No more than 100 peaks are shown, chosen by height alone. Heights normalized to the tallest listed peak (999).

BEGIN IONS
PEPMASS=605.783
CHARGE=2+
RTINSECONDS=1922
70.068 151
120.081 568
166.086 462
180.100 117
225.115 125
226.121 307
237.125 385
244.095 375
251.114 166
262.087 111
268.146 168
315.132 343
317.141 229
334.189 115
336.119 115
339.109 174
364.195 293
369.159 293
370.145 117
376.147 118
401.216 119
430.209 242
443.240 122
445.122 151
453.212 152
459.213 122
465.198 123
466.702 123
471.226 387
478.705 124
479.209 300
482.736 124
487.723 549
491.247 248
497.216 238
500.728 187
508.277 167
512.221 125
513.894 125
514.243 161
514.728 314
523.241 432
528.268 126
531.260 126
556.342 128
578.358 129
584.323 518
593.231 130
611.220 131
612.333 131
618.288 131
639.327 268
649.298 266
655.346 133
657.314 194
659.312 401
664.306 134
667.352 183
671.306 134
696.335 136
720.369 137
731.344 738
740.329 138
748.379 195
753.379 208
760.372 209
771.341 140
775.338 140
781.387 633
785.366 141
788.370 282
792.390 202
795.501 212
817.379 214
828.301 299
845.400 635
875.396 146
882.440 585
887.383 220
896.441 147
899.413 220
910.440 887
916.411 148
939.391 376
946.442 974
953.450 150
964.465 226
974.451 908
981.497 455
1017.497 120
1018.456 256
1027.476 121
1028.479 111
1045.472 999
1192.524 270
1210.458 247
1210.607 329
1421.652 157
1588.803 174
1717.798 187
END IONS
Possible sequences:
* GEQRLM[+15.9949]NEAF [0.99]
Modified residues: oxidation on M6
Elemental formula: C50H79N15O18S
Share of listed intensity explained: 41%
Cleavages seen: 7 of 9
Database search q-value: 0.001
Measured neutral mass: 1209.551 Da
Order taken from the database: G1-Q3
Peak assignments: 120.081 (imm F), 166.086 (y1), 237.125 (y2), 315.132 (b3), 443.240 (a4), 453.212 (b4-H2O), 471.226 (b4), 479.209 (b8-NH3^2+), 487.723 (b8^2+), 514.243 (b9-H2O^2+), 514.728 (b9-NH3^2+), 523.241 (b9^2+), 584.323 (b5), 667.352 (b6-CH4SO), 731.344 (b6), 740.329 (y6), 845.400 (b7), 896.441 (y7), 910.440 (b8-CH4SO), 946.442 (a8), 974.451 (b8), 1027.476 (b9-H2O), 1028.479 (b9-H2O M+1), 1045.472 (b9)

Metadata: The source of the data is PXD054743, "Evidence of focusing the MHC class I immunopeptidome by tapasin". The sample comes from Homo sapiens. Sample conditions: strain: LCL 721.220; material: B-lymphoblast cell line; genotype: HLA-B*44:05 with tapasin; extract: MHC class I immunoaffinity purified peptides, acid eluted; fraction: 6. Data were acquired on peptides that had not been treated with a protease. Spectrometer: TripleTOF 5600.